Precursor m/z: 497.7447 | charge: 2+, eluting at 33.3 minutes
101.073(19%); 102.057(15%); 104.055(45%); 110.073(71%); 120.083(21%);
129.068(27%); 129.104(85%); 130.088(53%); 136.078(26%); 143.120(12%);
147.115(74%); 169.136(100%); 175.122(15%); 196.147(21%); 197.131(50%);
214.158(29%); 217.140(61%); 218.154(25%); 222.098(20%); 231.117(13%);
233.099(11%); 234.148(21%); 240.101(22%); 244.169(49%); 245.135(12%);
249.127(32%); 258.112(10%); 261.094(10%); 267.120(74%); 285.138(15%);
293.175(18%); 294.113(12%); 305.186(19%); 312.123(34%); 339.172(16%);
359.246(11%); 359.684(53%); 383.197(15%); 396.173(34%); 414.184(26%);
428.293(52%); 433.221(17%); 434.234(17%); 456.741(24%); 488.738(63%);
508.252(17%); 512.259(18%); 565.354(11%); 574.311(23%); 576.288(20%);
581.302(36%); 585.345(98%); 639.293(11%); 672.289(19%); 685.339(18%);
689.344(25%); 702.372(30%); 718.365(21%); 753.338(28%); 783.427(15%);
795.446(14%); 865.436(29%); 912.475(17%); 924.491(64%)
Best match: EFHFEASK
Certainty: 0.99
PTMs: none; Formula: C46H63N11O14; Theoretical neutral mass: 993.4556 Da; Error: +19.3 ppm; Organism: Carnobacterium divergens; Precursor neutral mass: 993.475 Da
Peaks accounted for: 102.057 a1, 110.073 H immonium, 120.083 F immonium, 129.104 y1-H2O, 130.088 y1-NH3, 147.115 y1, 234.148 y2, 249.127 a2, 305.186 y3, 359.684 y6^2, 396.173 b3-H2O, 414.184 b3, 433.221 y7^2, 434.234 y4, 488.738 parent-H2O^2, 581.302 y5, 672.289 b5-H2O, 718.365 y6, 865.436 y7

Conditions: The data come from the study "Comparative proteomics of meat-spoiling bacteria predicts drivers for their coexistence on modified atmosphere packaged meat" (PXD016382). Conditions of this sample: material: bacterial cells; medium: meat simulation medium; time: exponential growth phase. Cleaved with trypsin. Fragmentation by HCD; spectra measured on Q Exactive HF-X.